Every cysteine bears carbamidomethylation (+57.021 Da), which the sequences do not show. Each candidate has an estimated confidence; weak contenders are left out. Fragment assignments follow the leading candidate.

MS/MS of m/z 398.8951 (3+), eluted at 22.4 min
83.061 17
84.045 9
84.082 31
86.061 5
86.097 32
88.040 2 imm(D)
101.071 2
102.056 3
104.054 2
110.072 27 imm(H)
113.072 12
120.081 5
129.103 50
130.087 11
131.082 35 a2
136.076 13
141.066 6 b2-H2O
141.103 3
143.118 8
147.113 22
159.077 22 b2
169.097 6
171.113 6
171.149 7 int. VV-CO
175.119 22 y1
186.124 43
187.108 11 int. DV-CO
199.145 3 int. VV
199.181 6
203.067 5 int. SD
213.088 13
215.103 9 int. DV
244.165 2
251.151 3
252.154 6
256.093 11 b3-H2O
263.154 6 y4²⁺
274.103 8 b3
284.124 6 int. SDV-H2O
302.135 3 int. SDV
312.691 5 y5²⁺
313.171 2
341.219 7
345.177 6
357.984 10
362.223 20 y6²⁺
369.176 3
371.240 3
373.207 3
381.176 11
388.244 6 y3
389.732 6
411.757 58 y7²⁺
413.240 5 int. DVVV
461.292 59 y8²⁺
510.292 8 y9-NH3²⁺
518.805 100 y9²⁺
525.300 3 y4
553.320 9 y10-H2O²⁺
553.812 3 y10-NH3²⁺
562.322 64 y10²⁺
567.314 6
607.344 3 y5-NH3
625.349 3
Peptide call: ASDVVVVHGRR
Probability: 0.99
Calculated monoisotopic mass: 1193.6629 Da | Precursor mass error: +0.5 ppm | Backbone bonds with an ion: 9 of 10 | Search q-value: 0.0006 | Specificity: one end was not made by the enzyme

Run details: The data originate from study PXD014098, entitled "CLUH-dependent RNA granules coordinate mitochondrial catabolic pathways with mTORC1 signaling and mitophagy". Sample species: Mus musculus. Conditions of this sample: material: primary hepatocytes; genotype: liver-specific Cluh knockout. Digested with trypsin. Spectra were recorded on Q Exactive using HCD fragmentation.